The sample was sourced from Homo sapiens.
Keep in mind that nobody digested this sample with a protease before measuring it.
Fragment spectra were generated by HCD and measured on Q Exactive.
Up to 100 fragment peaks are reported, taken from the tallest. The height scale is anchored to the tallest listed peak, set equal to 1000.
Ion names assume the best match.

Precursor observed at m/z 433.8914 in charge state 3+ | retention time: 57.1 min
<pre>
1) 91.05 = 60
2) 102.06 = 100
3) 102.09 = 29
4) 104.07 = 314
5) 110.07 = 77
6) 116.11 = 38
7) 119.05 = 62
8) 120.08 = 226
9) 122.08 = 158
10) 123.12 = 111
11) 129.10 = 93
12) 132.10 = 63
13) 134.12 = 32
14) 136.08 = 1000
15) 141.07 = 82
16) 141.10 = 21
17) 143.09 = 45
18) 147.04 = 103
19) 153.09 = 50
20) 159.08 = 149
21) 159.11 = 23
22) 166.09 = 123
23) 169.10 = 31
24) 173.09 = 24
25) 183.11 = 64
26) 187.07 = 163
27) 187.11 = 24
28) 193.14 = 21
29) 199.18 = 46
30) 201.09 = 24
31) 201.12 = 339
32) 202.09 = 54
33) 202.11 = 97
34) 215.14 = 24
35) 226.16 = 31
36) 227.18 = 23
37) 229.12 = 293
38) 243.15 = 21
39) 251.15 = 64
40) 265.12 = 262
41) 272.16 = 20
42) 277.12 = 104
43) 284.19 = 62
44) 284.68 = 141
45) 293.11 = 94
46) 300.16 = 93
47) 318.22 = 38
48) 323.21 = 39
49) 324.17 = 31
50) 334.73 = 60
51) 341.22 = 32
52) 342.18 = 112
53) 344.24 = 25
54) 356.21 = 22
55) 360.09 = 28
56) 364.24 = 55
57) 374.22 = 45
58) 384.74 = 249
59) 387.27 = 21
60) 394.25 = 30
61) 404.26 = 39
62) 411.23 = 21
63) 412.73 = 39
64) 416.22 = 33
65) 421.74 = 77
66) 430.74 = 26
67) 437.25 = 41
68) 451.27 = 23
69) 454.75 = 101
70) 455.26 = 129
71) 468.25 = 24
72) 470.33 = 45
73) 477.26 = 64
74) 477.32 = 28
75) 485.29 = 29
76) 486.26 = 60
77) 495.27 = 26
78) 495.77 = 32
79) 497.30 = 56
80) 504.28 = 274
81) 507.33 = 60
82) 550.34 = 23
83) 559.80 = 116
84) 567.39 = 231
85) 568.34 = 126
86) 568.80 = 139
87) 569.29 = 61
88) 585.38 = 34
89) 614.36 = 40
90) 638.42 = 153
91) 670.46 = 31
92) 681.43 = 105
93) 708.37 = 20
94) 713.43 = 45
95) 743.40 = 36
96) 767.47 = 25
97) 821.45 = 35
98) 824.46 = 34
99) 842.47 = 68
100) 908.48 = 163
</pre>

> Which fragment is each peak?
imm E = 102.06, imm F = 120.08, imm Y = 136.08, y1 = 166.09, a2 = 265.12, y2-H2O = 277.12, b2 = 293.11, y6 2+ = 411.23, y7 2+ = 454.75, y8-H2O 2+ = 495.27, y8-H2O 2+ M+1 = 495.77, y8 2+ = 504.28, y9-H2O 2+ = 559.80, y9 2+ = 568.80, y5 = 708.37, y6 = 821.45, y7 = 908.48

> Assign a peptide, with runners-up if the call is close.
YEVSLREKEF [almost certain]
Likely also present: VEAPPKIL, 2+, precursor 433.77. Ions: y1 = 132.10, b2 = 229.12, b3 = 300.16, y4 = 470.33, y5 = 567.39, y6 = 638.42, y7 = 767.47